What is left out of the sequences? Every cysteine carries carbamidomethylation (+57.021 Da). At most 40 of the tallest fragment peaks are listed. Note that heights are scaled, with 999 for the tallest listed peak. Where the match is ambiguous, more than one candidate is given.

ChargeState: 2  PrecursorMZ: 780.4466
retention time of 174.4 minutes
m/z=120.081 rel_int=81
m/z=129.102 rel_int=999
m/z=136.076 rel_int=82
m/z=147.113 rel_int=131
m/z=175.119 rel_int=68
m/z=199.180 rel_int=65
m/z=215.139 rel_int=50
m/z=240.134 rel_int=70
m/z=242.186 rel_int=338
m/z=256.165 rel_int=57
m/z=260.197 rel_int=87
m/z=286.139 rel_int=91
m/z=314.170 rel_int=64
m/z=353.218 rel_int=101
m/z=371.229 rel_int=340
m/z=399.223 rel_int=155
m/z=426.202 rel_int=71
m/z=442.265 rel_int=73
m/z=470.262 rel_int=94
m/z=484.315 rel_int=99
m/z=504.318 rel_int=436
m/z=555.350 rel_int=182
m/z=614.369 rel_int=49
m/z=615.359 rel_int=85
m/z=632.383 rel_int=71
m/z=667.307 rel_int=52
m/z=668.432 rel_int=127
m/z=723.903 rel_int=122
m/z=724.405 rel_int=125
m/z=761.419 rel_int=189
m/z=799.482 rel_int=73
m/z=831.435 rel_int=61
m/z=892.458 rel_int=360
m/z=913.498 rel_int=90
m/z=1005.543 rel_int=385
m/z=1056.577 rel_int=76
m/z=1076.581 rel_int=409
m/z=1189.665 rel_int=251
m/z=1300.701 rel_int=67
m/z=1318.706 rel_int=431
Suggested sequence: LKELALMEQPFIK (prob. 0.99)
Mods: none
Elemental formula: C73H122N16O19S
Theoretical neutral mass: 1558.8793 Da
Bond coverage: 10 of 12
Observed mass: 1558.879 Da
Residues whose order the peaks leave open: E8-Q9, P10-F11
Assignments: imm. F = 120.08, y1-H2O = 129.10, y1 = 147.11, b2 = 242.19, y2 = 260.20, internal ELA = 314.17, b3-H2O = 353.22, b3 = 371.23, internal KELA = 442.27, b4 = 484.32, y4 = 504.32, b5 = 555.35, b6 = 668.43, y12^2+ = 723.90, y12^2+ M+1 = 724.41, y6 = 761.42, b7 = 799.48, y7 = 892.46, y8 = 1005.54, b9 = 1056.58, y9 = 1076.58, y10 = 1189.67, b11 = 1300.70, y11 = 1318.71

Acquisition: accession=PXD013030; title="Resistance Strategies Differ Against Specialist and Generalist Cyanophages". Recorded for this sample: organism: Synechococcus; treatment: uninfected. The enzyme used for digestion was trypsin. Fragment spectra were generated by HCD and measured on Q Exactive.